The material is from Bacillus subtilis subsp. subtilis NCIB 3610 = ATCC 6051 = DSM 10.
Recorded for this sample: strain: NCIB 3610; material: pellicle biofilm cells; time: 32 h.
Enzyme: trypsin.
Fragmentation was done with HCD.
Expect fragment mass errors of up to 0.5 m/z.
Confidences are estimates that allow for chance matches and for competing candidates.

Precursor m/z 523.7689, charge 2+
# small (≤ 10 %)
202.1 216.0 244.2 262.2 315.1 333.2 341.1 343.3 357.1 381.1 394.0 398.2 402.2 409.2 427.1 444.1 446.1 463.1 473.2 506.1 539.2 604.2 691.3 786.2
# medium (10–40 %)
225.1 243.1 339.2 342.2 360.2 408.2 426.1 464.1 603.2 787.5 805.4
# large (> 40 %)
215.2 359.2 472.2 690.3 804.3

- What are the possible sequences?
  EINSMLPSR
Estimated confidence: 99%

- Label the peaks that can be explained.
  262.2,y2
359.2,y3
472.2,y4
603.2,y5
690.3,y6
804.3,y7
243.1,b2
357.1,b3
444.1,b4
341.1,y3-18
342.2,y3-17
225.1,b2-18
339.2,b3-18
426.1,b4-18
215.2,a2
360.2,y3 M+1
473.2,y4 M+1
604.2,y5 M+1
691.3,y6 M+1
805.4,y7 M+1